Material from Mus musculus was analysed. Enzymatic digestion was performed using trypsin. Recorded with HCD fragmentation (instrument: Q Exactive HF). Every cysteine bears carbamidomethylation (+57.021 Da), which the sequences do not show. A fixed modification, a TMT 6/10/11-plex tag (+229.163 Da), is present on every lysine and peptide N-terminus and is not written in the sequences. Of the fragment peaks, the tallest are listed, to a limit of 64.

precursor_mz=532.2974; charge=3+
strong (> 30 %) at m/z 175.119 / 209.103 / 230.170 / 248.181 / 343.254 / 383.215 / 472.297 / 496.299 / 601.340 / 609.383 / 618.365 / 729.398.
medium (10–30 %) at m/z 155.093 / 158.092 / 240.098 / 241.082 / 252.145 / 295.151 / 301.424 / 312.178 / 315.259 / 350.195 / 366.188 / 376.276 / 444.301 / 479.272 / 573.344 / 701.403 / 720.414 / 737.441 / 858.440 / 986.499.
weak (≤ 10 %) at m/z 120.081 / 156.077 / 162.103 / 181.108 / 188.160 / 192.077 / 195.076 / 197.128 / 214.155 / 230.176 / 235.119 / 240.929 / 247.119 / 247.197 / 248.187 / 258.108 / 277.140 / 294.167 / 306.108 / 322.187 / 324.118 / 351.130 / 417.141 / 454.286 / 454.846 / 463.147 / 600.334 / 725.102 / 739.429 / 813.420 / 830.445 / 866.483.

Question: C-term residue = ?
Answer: Arginine, written R.

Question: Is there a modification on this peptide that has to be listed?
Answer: The answer is no.

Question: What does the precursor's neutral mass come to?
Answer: From (m/z − 1.00728) × 3 we get 1593.870 Da.

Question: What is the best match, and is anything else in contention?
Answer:
* LEEQEQLLAHR, probability 99%

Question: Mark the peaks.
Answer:
| m/z | ion |
|---|---|
| 175.119 | y(1) |
| 312.178 | y(2) |
| 383.215 | y(3) |
| 496.299 | y(4) |
| 609.383 | y(5) |
| 737.441 | y(6) |
| 866.483 | y(7) |
| 343.254 | b(1) |
| 472.297 | b(2) |
| 601.340 | b(3) |
| 729.398 | b(4) |
| 858.440 | b(5) |
| 986.499 | b(6) |
| 158.092 | y(1)-NH3 |
| 294.167 | y(2)-H2O |
| 295.151 | y(2)-NH3 |
| 366.188 | y(3)-NH3 |
| 479.272 | y(4)-NH3 |
| 720.414 | y(6)-NH3 |
| 454.286 | b(2)-H2O |
| 315.259 | a(1) |
| 444.301 | a(2) |
| 573.344 | a(3) |
| 701.403 | a(4) |
| 830.445 | a(5) |
| 181.108 | int(AH-CO) |
| 209.103 | int(AH) |
| 240.098 | int(EQ-H2O) |
| 258.108 | int(EQ) |
| 322.187 | int(LAH) |
| 230.170 | intact tag |

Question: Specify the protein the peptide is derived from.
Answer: Centrosomal protein of 162 kDa (Cep162, Q6ZQ06), residues 1002 to 1012.

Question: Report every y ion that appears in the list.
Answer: y1, y2, y3, y4, y5, y6 and y7.